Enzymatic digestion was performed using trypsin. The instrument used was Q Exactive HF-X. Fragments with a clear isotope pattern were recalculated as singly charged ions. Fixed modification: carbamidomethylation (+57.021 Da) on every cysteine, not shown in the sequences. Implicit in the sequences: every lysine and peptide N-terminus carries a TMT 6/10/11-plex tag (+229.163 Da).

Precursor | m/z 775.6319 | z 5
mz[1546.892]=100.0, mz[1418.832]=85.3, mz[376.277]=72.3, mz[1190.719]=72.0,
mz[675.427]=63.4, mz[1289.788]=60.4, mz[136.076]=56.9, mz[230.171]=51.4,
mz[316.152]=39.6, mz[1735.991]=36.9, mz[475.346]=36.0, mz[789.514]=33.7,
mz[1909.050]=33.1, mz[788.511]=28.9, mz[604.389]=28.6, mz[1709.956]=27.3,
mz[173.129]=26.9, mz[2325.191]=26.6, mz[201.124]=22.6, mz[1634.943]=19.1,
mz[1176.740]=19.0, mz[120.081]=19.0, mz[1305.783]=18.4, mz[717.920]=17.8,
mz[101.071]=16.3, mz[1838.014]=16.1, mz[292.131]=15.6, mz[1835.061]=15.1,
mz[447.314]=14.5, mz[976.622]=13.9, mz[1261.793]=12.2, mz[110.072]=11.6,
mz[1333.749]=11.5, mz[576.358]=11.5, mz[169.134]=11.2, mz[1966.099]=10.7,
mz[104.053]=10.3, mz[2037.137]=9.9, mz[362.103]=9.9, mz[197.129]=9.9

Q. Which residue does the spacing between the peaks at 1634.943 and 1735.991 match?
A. Gap of 101.048 observed, consistent with residue mass 101.048 for threonine (T).

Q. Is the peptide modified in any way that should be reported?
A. None.

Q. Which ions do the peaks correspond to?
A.
376.277 → y_1
976.622 → y_4
1176.740 → y_6
1305.783 → y_7
717.920 → y_8^2
1634.943 → y_10
1735.991 → y_11
1835.061 → y_12
1966.099 → y_13
2037.137 → y_14
1190.719 → b_7
1289.788 → b_8
1418.832 → b_9
1546.892 → b_10
1709.956 → b_11
1838.014 → b_12
1909.050 → b_13
1261.793 → a_8
173.129 → internal-VT-CO
201.124 → internal-VT
292.131 → internal-QY
101.071 → immonium Q
104.053 → immonium M
136.076 → immonium Y
230.171 → whole tag

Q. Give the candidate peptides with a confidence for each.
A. LKTSTSNVEQYQAMVTSLEESLNKEK
Chance of being right: 0.99

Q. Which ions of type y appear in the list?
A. y1, y4, y6, y7, y8, y10, y11, y12, y13 and y14.

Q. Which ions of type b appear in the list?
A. b7, b8, b9, b10, b11, b12 and b13.

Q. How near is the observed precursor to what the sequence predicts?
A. Calculated m/z 775.6316 implies an error of +0.4 ppm.

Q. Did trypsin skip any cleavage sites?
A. Cleavage did not occur after K2 and K24; the total is 2.